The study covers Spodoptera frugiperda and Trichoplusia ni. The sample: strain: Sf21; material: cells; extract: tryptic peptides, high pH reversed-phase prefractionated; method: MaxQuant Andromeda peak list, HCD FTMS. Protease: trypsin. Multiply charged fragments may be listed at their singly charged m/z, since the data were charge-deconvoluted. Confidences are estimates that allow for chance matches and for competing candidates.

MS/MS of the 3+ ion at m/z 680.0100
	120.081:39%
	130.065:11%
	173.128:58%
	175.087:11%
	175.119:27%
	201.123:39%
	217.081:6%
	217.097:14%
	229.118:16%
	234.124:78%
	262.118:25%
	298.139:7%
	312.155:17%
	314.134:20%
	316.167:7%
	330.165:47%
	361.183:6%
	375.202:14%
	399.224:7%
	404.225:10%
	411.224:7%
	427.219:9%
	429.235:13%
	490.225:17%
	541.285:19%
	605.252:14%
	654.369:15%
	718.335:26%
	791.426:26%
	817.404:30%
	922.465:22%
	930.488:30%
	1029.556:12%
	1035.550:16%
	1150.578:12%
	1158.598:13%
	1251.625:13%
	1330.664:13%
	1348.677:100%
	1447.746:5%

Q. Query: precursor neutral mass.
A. Evaluating 3 × (m/z − 1.00728) gives 2037.008 Da.

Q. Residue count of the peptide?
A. 17 residues.

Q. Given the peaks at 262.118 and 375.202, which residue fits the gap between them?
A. A gap of 113.084 fits leucine or isoleucine (L/I), residue mass 113.084.

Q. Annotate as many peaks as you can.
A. 175.12 = y1 | 404.23 = y3 | 541.29 = y4 | 654.37 = y5 | 791.43 = y6 | 922.47 = y7 | 1035.55 = y8 | 1150.58 = y9 | 1251.63 = y10 | 1348.68 = y11 | 1447.75 = y12 | 262.12 = b2 | 375.20 = b3 | 490.23 = b4 | 1330.66 = y11-H2O | 234.12 = a2 | 173.13 = internal TV-CO | 201.12 = internal TV | 217.08 = internal DT | 229.12 = internal LD | 312.16 = internal LDT-H2O | 314.13 = internal PTD | 330.17 = internal LDT | 399.22 = internal TVPT | 427.22 = internal PTDI | 429.24 = internal LDTV | 120.08 = Imm-F

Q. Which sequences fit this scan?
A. NFLDTVPTDIMHLHTQR (confidence 0.99)

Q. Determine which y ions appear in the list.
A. y1, y3, y4, y5, y6, y7, y8, y9, y10, y11 and y12.